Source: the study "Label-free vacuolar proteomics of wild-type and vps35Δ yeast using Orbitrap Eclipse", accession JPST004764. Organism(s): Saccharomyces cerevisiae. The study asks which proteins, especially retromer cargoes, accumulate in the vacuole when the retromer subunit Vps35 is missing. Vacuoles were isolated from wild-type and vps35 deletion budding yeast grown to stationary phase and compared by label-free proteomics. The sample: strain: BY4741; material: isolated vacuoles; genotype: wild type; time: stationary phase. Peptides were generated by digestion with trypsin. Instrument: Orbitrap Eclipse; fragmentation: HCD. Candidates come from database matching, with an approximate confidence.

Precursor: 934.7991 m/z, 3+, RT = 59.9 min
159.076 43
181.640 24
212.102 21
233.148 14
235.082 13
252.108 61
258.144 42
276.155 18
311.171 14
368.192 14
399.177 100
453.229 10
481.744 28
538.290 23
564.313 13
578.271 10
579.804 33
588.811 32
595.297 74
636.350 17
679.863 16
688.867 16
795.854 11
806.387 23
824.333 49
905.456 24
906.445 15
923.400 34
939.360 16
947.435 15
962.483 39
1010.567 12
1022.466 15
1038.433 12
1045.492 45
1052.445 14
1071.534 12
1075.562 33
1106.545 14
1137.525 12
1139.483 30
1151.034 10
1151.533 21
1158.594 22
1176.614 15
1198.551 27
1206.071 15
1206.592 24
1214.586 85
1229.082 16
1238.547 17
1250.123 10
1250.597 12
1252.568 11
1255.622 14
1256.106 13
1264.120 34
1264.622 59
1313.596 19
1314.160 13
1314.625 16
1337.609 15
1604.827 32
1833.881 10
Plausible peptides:
* NHFPVPNVGITLSLDPNGHMATDVVGT (firm)
PTMs: none
Elemental formula: C123H192N34O39S
Calculated monoisotopic mass: 2801.3807 Da
Precursor mass error: -1.9 ppm
Cleavages seen: 13 of 26
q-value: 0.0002
Precursor neutral mass: 2801.375 Da
Specificity: one end was not made by the enzyme
Order not shown by the fragments: N1-H2, P4-V5, P6-N7, L12-S13, L14-D15, P16-A21, T22-D23, V25-T27
Assignments: 159.076 = y2-H2O, 212.102 = int. PN, 235.082 = b2-NH3, 252.108 = b2, 258.144 = y3-H2O, 276.155 = y3, 311.171 = int. VPN, 368.192 = int. PNVG, 399.177 = b3, 453.229 = b8(2+), 481.744 = b9(2+), 538.290 = b10(2+), 564.313 = int. PVPNVG, 578.271 = b5-NH3, 579.804 = b11-H2O(2+), 588.811 = b11(2+), 595.297 = b5, 636.350 = b12-H2O(2+), 679.863 = b13-H2O(2+), 688.867 = b13(2+), 806.387 = b7, 905.456 = b8, 962.483 = b9, 1075.562 = b10, 1106.545 = b21(2+), 1158.594 = b11-H2O, 1176.614 = b11, 1198.551 = y12, 1206.071 = b23-NH3(2+), 1214.586 = b23(2+), 1255.622 = b24-NH3(2+), 1264.120 = b24(2+), 1264.622 = b24(2+) M+1, 1604.827 = b15